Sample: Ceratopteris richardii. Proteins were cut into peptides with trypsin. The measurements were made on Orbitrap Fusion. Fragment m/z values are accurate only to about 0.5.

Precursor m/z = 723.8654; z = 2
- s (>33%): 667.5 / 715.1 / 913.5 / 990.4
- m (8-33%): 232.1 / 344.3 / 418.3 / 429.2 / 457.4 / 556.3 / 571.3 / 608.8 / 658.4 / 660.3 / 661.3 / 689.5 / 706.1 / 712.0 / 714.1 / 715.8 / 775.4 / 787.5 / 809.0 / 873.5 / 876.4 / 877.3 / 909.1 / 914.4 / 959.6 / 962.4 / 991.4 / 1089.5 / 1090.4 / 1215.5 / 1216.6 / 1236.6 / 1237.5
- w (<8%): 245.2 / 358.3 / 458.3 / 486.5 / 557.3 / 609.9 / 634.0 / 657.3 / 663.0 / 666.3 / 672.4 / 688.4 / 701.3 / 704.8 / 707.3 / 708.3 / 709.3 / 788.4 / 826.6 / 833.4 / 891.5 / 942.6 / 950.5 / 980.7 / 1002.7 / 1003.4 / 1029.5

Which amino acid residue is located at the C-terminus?
R = arginine.

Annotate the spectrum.
- y2, 232.1
- y4, 418.3
- y6, 660.3
- y7, 775.4
- y8, 876.4
- y9, 990.4
- y10, 1089.5
- y11, 1236.6
- y12++, 667.5
- b3, 358.3
- b4, 457.4
- b5, 571.3
- b6, 672.4
- b7, 787.5
- b9, 1029.5
- b11, 1215.5
- y12-H2O++, 658.4
- a4, 429.2
- prec-H2O++, 715.1
- b4 13C, 458.3
- y6 13C, 661.3
- b7 13C, 788.4
- y8 13C, 877.3
- y9 13C, 991.4
- y10 13C, 1090.4
- b11 13C, 1216.6
- y11 13C, 1237.5

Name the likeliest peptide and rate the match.
1) LPFVNTDLEADGR - almost certain